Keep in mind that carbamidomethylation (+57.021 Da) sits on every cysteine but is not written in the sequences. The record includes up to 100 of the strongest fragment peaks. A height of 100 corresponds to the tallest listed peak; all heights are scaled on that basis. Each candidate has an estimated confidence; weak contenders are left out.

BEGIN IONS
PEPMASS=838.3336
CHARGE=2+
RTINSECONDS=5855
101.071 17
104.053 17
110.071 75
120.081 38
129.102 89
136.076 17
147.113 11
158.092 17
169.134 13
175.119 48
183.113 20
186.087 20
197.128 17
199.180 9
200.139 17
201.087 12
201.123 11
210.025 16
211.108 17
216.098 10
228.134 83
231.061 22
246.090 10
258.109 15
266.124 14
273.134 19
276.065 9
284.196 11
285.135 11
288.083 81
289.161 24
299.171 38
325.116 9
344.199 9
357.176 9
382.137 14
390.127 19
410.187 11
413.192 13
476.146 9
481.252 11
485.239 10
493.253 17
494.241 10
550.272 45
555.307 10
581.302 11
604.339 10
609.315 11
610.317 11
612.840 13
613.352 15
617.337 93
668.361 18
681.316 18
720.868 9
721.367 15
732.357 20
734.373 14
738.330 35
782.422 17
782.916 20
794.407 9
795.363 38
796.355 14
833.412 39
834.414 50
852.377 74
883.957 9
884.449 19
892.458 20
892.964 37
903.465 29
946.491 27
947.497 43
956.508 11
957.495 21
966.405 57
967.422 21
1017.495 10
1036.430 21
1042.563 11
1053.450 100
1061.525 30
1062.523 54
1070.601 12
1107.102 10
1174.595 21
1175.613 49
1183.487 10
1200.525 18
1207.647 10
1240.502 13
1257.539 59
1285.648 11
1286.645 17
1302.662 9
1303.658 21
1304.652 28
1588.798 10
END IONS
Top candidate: DDGMGFSNGMGGFGGGGR - 0.98
Mods: none
Calculated monoisotopic mass: 1674.6515 Da
Precursor mass error: +0.7 ppm
Backbone bonds with an ion: 10 of 17
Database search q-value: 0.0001
Order not fixed by the main ion series: S7-N8, M10-G12, F13-G15
Peak assignments: 104.053 [Imm-M]; 120.081 [Imm-F]; 158.092 [y1-NH3]; 175.119 [y1]; 231.061 [b2]; 246.090 [internal GMG]; 288.083 [b3]; 289.161 [y3]; 476.146 [b5]; 550.272 [y6]; 795.363 [y9]; 852.377 [y10]; 1036.430 [y12-NH3]; 1053.450 [y12]; 1183.487 [y13-NH3]; 1200.525 [y13]; 1240.502 [y14-NH3]; 1257.539 [y14]

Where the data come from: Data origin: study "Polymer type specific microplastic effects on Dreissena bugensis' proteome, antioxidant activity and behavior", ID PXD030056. Taxon: Dreissena rostriformis bugensis. Proteins were proteolysed with trypsin. Instrument = Q Exactive HF-X.